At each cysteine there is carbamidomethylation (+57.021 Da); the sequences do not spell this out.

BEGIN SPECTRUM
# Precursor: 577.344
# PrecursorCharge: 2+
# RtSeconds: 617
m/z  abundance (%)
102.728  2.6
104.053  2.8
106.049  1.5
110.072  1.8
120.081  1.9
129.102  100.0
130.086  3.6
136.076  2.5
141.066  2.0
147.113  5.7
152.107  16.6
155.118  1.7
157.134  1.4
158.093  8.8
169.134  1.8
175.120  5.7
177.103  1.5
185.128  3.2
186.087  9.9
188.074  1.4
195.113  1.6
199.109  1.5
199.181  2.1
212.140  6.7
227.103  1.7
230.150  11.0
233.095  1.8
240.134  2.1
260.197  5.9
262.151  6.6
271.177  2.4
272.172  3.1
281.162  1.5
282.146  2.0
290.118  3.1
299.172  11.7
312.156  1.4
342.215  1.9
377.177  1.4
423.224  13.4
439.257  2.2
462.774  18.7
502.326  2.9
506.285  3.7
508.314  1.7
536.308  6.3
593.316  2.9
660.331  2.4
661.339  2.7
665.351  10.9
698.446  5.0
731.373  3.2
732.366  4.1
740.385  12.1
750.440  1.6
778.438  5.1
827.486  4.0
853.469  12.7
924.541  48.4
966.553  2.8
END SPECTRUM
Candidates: {"TKPEK[Crotonyl]LELK": "very strong"}
Modified residues: crotonylation on K5
Elemental formula: C53H92N12O16
Theoretical neutral mass: 1152.6754 Da
Intensity explained: 61%
Cleavages seen: 6 of 8
Organism: Escherichia coli
Observed mass: 1152.673 Da
Residues the ladder does not order: T1-K2, L6-E7
Marked peaks:
- 147.113: y1
- 260.197: y2
- 502.326: y4
- 698.446: y5
- 827.486: y6
- 924.541: y7
- 462.774: y7^2+
- 230.150: b2
- 129.102: y1-H2O
- 130.086: y1-NH3
- 212.140: b2-H2O
- 423.224: PEK[Crotonyl] internal
- 439.257: EK[Crotonyl]L internal
- 536.308: PEK[Crotonyl]L internal
- 665.351: PEK[Crotonyl]LE internal
- 778.438: PEK[Crotonyl]LEL internal

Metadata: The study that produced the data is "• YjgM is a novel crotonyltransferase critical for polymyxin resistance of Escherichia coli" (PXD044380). The analysed material came from Escherichia coli. Recorded for this sample: material: whole-cell protein; genotype: wild type; extract: crotonyl-lysine peptide enrichment. Digestion of the proteins employed trypsin. Data were collected with HCD fragmentation on Q Exactive.